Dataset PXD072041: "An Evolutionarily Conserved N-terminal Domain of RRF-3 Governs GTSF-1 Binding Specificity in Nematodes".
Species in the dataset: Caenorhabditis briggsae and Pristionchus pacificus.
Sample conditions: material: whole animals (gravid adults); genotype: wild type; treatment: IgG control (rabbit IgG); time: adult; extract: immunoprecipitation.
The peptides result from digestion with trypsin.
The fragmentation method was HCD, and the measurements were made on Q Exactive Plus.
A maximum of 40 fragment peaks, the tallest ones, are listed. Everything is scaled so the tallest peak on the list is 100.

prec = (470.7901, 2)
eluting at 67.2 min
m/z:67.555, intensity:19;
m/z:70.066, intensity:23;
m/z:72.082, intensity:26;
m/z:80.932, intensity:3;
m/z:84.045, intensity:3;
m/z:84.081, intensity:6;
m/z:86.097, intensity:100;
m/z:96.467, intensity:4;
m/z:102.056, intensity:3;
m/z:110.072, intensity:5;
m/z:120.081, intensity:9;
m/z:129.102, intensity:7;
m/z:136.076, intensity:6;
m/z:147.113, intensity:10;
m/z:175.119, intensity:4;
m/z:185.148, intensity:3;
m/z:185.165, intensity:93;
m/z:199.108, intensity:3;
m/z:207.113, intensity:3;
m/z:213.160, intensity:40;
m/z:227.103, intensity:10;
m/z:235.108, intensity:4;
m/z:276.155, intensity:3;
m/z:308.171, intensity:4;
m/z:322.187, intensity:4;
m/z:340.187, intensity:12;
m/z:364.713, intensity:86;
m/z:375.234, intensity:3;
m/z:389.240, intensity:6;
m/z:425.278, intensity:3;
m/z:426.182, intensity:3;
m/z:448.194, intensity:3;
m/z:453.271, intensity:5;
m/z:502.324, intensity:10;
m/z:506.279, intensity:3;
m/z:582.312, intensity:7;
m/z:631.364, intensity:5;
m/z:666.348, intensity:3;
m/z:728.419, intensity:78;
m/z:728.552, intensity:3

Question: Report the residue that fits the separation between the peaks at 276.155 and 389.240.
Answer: The residue mass of leucine or isoleucine (L/I) is 113.084, which matches the gap of 113.085.

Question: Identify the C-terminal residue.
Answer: The residue is lysine (K).

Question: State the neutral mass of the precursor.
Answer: Using (m/z − 1.00728) × 2, the mass is 939.566 Da.

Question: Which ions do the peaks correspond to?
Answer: {"y1": 147.11, "y2": 276.16, "y3": 389.24, "y4": 502.32, "y5": 631.36, "y6": 728.42, "y6++": 364.71, "b2": 213.16, "y1-H2O": 129.10, "a2": 185.17, "PE-CO internal": 199.11, "PE internal": 227.10, "PEL internal": 340.19, "PELL internal": 453.27, "PELLE internal": 582.31, "imm P": 70.07, "imm V": 72.08, "imm E-H2O": 84.05, "imm K-NH3": 84.08, "imm L/I": 86.10, "imm E": 102.06}

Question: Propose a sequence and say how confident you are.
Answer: IVPELLEK
Match probability: 0.99

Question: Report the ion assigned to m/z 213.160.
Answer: The ion b2 gives the peak at m/z 213.160; it corresponds to the first 2 residues (IV), charge 1+.